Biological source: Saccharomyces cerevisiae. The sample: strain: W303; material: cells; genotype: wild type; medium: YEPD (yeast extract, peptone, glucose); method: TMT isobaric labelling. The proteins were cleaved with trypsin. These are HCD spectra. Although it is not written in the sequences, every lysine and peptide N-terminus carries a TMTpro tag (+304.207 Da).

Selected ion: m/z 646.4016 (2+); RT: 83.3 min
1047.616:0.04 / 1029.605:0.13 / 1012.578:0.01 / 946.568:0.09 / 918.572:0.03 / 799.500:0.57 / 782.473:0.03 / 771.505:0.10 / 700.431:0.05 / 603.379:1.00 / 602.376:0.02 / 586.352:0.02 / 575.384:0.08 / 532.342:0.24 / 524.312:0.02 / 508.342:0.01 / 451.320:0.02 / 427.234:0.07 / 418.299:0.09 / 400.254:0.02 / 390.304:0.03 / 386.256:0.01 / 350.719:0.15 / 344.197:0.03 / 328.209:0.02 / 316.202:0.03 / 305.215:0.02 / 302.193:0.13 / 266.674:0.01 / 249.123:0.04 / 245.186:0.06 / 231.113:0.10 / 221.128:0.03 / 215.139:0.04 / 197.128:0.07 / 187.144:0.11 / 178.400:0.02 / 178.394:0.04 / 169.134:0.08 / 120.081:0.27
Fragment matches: {"245.186": "y2 +LL", "418.299": "b1 +L", "532.342": "b2 +N", "603.379": "b3 +A", "700.431": "b4 +P", "799.500": "b5 +V", "946.568": "b6 +F", "1047.616": "b7 +T", "586.352": "b3-NH3", "782.473": "b5-NH3", "1029.605": "b7-H2O", "390.304": "a1", "575.384": "a3", "771.505": "a5", "918.572": "a6", "169.134": "internal-PV-CO", "187.144": "internal-TL-CO", "197.128": "internal-PV", "215.139": "internal-TL", "221.128": "internal-FT-CO", "231.113": "internal-FT-H2O", "249.123": "internal-FT", "344.197": "internal-PVF", "120.081": "imm(F)", "305.215": "cleaved tag"}
Call: LNAPVFTLL (99%)
Chemical formula: C56[13C]7H103N11[15N]2O15
Monoisotopic mass: 1290.7872 Da
Precursor error: +1.1 ppm
Intensity explained: 85%
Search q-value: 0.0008
Taxon: Saccharomyces cerevisiae
Peptide ends: one end was not made by the enzyme
Order not fixed by the main ion series: none